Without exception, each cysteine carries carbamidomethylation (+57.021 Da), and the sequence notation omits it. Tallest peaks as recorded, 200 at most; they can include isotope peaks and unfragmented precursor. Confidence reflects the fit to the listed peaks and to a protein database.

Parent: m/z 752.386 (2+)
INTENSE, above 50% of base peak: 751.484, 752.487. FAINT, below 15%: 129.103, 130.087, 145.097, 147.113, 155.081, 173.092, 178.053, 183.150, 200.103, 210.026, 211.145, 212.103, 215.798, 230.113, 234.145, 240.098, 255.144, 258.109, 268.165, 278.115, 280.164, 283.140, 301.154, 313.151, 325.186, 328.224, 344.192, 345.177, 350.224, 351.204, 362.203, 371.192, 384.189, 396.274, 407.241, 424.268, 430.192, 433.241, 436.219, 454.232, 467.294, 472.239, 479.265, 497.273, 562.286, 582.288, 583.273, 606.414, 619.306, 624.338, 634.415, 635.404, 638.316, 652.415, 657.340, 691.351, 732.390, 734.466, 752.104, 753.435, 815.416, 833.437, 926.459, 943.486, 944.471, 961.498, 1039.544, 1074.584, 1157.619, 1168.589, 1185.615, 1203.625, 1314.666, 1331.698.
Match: ATQT[Formyl]LQTLGEAQSK [90%]
PTMs: formylation on T4
Elemental formula: C62H106N18O25
Monoisotopic mass: 1502.7577 Da
Intensity explained: 28%
Backbone bonds with an ion: 12 of 13
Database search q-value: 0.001
Observed mass: 1502.757 Da
Explained peaks: 147.113 y1; 234.145 y2; 362.203 y3; 433.241 y4; 562.286 y5; 619.306 y6; 732.390 y7; 833.437 y8; 961.498 y9; 1074.584 y10; 1203.625 y11; 1331.698 y12; 173.092 b2; 301.154 b3; 430.192 b4; 129.103 y1-H2O; 130.087 y1-NH3; 344.192 y3-H2O; 345.177 y3-NH3; 815.416 y8-H2O; 943.486 y9-H2O; 944.471 y9-NH3; 472.239 y9-H2O++; 1185.615 y11-H2O; 1314.666 y12-NH3; 657.340 y12-H2O++; 155.081 b2-H2O; 283.140 b3-H2O; 145.097 a2; 200.103 internal AQ; 212.103 internal TQ-H2O; 230.113 internal TQ; 240.098 internal QT[Formyl]-H2O; 258.109 internal QT[Formyl]; 371.192 internal QT[Formyl]L

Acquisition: Taxonomy: Mus musculus. The sample: strain: EGFP-SSC cell line; material: spermatogonial stem cell lysate; treatment: H3K9me2 peptide bait; time: 48 h differentiation co-culture; extract: biotin-streptavidin peptide pull-down, on-bead digest. Protease: trypsin. Instrument of acquisition: Orbitrap Fusion Lumos. The peak lists were processed by MaxQuant, which moves fragments of known charge to their 1+ m/z.